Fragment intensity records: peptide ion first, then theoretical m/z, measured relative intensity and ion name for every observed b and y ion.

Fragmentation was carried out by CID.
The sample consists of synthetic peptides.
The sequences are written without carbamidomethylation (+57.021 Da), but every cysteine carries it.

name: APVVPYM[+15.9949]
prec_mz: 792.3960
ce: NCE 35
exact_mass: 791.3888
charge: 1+
mzs: [426.169,525.238,627.350,329.117,367.234,464.287,721.359]
intensities: [100.0,14.0,10.0,8.0,4.0,1.0,1.0]
annotation: ["y3","y4","b6","y2","b4","b5","y6"]

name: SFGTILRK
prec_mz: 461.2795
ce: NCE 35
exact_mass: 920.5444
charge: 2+
mzs: [687.451,344.229,529.382,416.298,417.763,235.108,630.430,775.446,303.214,292.129,393.177,147.113,315.719,388.227,506.261,265.195,619.345]
intensities: [100.0,67.0,37.0,36.0,28.0,22.0,22.0,18.0,11.0,10.0,8.0,7.0,4.0,4.0,4.0,2.0,2.0]
annotation: ["y6","y6^2+","y4","y3","y7^2+","b2","y5","b7","y2","b3","b4","y1","y5^2+","b7^2+","b5","y4^2+","b6"]

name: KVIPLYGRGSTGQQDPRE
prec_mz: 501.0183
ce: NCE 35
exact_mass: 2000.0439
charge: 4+
mzs: [453.258,679.383,401.214,644.300,615.354,516.241,492.803,618.671,586.843,624.990,534.286,536.319,551.392,484.227,322.654,415.194,438.307,357.731,386.683,410.866,464.292,201.111,341.255,743.412,276.199,429.873,725.837,830.906,148.060,258.624,554.273,591.967,800.926,304.162,386.242,509.233,714.455,772.358,829.380,228.171,391.564,537.744]
intensities: [100.0,93.0,82.0,73.0,61.0,57.0,54.0,45.0,43.0,34.0,27.0,27.0,23.0,22.0,19.0,12.0,12.0,11.0,10.0,9.0,9.0,7.0,7.0,7.0,6.0,5.0,5.0,5.0,4.0,4.0,4.0,4.0,4.0,3.0,3.0,3.0,3.0,2.0,2.0,1.0,1.0,1.0]
annotation: ["b13^3+","b13^2+","y3","y5","b12^2+","y4","b9^2+","b17^3+","b11^2+","y17^3+","b15^3+","b10^2+","b5","y13^3+","y5^2+","y7^2+","b4","b6^2+","y6^2+","y11^3+","b8^2+","y3^2+","b3","b14^2+","b5^2+","y12^3+","y13^2+","y15^2+","y1","y4^2+","y15^3+","y16^3+","b15^2+","y2","b7^2+","y9^2+","b6","y6","y7","b2","b11^3+","y10^2+"]

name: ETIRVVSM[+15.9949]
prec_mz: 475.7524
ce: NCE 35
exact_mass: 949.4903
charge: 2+
mzs: [253.085,698.420,166.053,352.154,785.452,607.323,451.222,720.407,599.351,231.098,393.229,411.231,500.283,360.707]
intensities: [100.0,29.0,22.0,11.0,11.0,6.0,5.0,5.0,3.0,2.0,2.0,2.0,2.0,1.0]
annotation: ["y2","b6","y1","y3","b7","y5","y4","y6","b5","b2","b7^2+","y7^2+","b4","y6^2+"]

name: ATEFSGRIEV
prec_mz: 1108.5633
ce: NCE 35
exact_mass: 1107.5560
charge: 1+
mzs: [807.436,991.484,749.358,862.442,660.367,936.479,516.314,573.336,1037.526,449.203]
intensities: [100.0,98.0,56.0,14.0,6.0,6.0,4.0,4.0,4.0,2.0]
annotation: ["y7","b9","b7","b8","y6","y8","y4","y5","y9","b4"]

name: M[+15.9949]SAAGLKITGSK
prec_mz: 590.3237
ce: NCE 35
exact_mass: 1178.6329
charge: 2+
mzs: [803.499,874.536,235.075,633.393,306.112,392.214,473.755,505.298,945.573,291.166,377.149,746.477,788.433,946.503,1033.535,437.771,547.254,889.481,1032.605,234.145,516.806,517.271]
intensities: [100.0,94.4,44.4,38.9,33.3,33.3,33.3,33.3,33.3,16.7,16.7,16.7,16.7,16.7,16.7,11.1,11.1,11.1,11.1,5.6,5.6,5.6]
annotation: ["y8","y9","b2","y6","b3","y4","b10^2+","y5","y10","y3","b4","y7","b8","b10","b11","y9^2+","b6","b9","y11","y2","y11^2+","b11^2+"]

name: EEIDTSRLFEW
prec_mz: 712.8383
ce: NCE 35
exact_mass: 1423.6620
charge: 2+
mzs: [1091.537,1220.579,944.468,610.793,1053.500,334.140,481.208,594.292,837.425,831.384,1166.584,938.473,750.393,205.097,583.796,259.092,546.272,469.740,675.283,372.177,588.251,648.317,487.203,527.254,472.738]
intensities: [100.0,86.0,53.0,51.0,39.0,33.0,33.0,26.0,26.0,25.0,21.0,19.0,18.0,15.0,15.0,10.0,8.0,6.0,6.0,5.0,5.0,4.0,3.0,3.0,2.0]
annotation: ["b9","b10","b8","b10^2+","y8","y2","y3","y4","y6","b7","y9","y7","y5","y1","y9^2+","b2","b9^2+","y7^2+","b6","b3","b5","y10^2+","b4","y8^2+","b8^2+"]